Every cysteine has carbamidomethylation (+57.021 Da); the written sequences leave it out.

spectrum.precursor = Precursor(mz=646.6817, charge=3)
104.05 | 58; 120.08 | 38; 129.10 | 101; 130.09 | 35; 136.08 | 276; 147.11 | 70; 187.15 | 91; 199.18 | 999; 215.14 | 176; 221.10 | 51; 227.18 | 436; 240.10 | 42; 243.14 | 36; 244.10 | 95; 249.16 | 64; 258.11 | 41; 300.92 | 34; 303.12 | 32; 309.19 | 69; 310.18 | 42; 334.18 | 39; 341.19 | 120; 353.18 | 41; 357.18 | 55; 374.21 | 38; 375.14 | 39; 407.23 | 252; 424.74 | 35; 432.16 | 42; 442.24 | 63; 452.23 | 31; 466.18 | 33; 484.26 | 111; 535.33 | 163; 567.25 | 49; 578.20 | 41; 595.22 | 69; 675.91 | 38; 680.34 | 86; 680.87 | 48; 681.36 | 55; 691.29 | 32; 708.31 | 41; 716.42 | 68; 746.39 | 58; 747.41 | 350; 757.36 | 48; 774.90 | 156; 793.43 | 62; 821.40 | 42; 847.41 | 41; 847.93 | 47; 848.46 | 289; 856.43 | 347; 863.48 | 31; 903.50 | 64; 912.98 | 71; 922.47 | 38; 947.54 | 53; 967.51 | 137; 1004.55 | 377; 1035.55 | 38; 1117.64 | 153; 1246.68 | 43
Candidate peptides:
1) ILYGMNELGVTPDKPYK, 0.99
Precursor error: +13.6 ppm; Explained intensity: 77%; Bond coverage: 15 of 16; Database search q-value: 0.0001; From protein: DNA gyrase subunit A (gyrA, A0AAW9K1X2); Measured neutral mass: 1937.023 Da
Fragment assignments: 104.05 -> immonium M | 129.10 -> y1-H2O | 130.09 -> y1-NH3 | 136.08 -> immonium Y | 147.11 -> y1 | 199.18 -> a2 | 215.14 -> int. EL-CO | 221.10 -> int. YG | 227.18 -> b2 | 243.14 -> int. EL | 244.10 -> int. NE | 303.12 -> int. GMN | 310.18 -> y2 | 334.18 -> int. LYG | 341.19 -> int. PDK | 357.18 -> int. NEL | 374.21 -> y6(2+) | 375.14 -> int. MNE | 407.23 -> y3 | 424.74 -> y7(2+) | 432.16 -> int. GMNE | 442.24 -> int. TPDK | 535.33 -> y4 | 680.87 -> y12(2+) | 746.39 -> y13(2+) | 747.41 -> y6 | 774.90 -> y14(2+) | 821.40 -> b7 | 848.46 -> y7 | 856.43 -> y15(2+) | 912.98 -> y16(2+) | 947.54 -> y8 | 1004.55 -> y9 | 1117.64 -> y10 | 1246.68 -> y11

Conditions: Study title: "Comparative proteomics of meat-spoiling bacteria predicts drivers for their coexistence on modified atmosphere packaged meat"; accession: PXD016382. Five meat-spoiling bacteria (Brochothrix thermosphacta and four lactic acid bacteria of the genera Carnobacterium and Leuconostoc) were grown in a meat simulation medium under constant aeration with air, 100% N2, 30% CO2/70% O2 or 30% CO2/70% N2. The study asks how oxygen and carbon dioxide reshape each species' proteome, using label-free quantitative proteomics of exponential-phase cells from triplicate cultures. The sample: material: bacterial cells; medium: meat simulation medium; time: exponential growth phase. Digest: trypsin. Tandem mass spectra were obtained on Q Exactive HF-X by means of HCD fragmentation.